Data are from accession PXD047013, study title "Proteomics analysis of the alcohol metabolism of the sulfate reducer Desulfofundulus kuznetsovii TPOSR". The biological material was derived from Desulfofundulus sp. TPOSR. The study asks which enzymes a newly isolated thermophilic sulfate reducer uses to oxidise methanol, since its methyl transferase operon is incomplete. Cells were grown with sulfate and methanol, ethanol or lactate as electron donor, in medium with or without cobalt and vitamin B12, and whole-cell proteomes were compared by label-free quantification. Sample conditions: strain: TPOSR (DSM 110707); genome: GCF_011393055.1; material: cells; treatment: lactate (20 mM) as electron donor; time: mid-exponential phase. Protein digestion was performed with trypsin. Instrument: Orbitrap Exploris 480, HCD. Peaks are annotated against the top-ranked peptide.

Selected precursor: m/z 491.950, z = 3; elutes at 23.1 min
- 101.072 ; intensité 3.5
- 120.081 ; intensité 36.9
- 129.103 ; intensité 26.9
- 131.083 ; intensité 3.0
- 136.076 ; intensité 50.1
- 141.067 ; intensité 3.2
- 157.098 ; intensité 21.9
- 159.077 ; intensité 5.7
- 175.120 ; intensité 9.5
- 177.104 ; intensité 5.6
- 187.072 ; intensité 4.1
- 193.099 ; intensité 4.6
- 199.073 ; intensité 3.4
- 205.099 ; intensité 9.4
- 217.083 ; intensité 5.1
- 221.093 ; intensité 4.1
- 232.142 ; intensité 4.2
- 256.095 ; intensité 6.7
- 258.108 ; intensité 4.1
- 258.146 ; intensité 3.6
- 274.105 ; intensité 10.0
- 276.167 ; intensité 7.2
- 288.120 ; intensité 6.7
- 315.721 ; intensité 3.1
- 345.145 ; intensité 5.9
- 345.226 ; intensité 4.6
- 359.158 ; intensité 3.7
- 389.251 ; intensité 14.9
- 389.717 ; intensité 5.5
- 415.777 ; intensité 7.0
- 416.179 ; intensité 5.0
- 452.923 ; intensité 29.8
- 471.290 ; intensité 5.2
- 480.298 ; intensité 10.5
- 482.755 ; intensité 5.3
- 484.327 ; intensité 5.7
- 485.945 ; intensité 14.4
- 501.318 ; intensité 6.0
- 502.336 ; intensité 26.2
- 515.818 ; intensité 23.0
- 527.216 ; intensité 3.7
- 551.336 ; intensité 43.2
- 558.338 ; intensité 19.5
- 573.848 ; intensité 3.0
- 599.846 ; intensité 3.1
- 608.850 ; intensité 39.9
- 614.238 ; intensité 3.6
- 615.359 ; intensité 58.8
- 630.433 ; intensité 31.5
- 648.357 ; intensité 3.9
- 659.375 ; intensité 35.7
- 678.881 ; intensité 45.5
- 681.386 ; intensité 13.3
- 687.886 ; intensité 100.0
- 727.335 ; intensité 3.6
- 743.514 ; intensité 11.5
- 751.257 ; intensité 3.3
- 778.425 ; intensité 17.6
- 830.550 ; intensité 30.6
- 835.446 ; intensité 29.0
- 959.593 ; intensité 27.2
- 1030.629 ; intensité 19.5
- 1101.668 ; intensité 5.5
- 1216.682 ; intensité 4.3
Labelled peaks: 175.12 y(1) | 276.17 y(2) | 389.25 y(3) | 502.34 y(4) | 630.43 y(5) | 315.72 y(5)^2 | 743.51 y(6) | 830.55 y(7) | 415.78 y(7)^2 | 959.59 y(8) | 480.30 y(8)^2 | 1030.63 y(9) | 515.82 y(9)^2 | 1101.67 y(10) | 551.34 y(10)^2 | 1216.68 y(11) | 608.85 y(11)^2 | 659.38 y(12)^2 | 687.89 y(13)^2 | 157.10 b(2) | 258.15 b(3) | 599.85 b(12)^2 | 484.33 y(4)-18 | 471.29 y(8)-18^2 | 678.88 y(13)-18^2 | 129.10 a(2) | 485.95 precursor-18^3 | 131.08 internal GT-28 | 141.07 internal GT-18 | 159.08 internal GT | 187.07 internal DA | 199.07 internal TD-18 | 217.08 internal TD | 256.10 internal GTD-18 | 258.11 internal DAA | 274.11 internal GTD | 288.12 internal TDA | 359.16 internal TDAA
Top hit: VGTDAAESIKIITR (almost certain, 99%)
Chemical formula: C63H112N18O22
Bonds covered: 13 of 13
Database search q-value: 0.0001
Order taken from the database: none